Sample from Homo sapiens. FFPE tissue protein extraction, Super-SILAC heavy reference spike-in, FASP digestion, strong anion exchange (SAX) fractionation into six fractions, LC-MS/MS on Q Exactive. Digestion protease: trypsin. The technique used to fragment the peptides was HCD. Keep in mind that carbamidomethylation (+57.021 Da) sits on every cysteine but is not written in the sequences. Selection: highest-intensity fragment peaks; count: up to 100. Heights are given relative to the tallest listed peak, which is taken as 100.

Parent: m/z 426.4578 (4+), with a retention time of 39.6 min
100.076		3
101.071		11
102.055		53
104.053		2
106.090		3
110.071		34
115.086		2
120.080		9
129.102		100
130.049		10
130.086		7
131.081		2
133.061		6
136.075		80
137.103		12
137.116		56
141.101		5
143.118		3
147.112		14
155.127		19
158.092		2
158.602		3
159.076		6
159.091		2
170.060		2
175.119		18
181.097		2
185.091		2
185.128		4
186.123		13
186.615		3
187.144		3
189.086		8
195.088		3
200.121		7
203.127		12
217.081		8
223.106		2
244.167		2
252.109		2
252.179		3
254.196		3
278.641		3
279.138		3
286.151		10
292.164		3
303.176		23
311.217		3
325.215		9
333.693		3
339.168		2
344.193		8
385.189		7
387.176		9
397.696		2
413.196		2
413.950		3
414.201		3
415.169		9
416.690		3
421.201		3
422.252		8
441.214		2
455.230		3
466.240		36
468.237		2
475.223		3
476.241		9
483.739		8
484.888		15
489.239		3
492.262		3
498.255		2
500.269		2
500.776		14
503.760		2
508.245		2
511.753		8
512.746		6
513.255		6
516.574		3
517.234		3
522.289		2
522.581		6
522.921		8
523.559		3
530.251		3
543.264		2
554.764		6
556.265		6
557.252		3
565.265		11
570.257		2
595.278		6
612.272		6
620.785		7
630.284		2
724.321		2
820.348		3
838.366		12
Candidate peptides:
1) GKSATEYKNEEYQR (very high, 99%)
Monoisotopic mass: 1701.7958 Da
Precursor error: +3.7 ppm
Backbone bonds with an ion: 10 of 13
Protein match: YTH domain-containing protein 1 (YTHDC1, Q96MU7)
Location: 89-102
Organism: Homo sapiens
Neutral mass: 1701.802 Da
Order not shown by the fragments: G1-K2, S3-A4, T5-E6
Ion assignments:
  136.08 imm Y
  102.06 imm E
  466.24 y3
  303.18 y2
  175.12 y1
  186.12 b2
  838.37 y6
  101.07 imm Q
  565.27 y8++
  286.15 y2-NH3
  344.19 b4
  483.74 y7++
  620.79 y9-H2O++
  554.76 b10++
  595.28 y4
  556.27 b6-H2O
  820.35 y6-H2O
  475.22 y7-NH3++
  557.25 b6-NH3
  278.64 b6-H2O++
  724.32 y5
  158.09 y1-NH3
  413.20 b11+++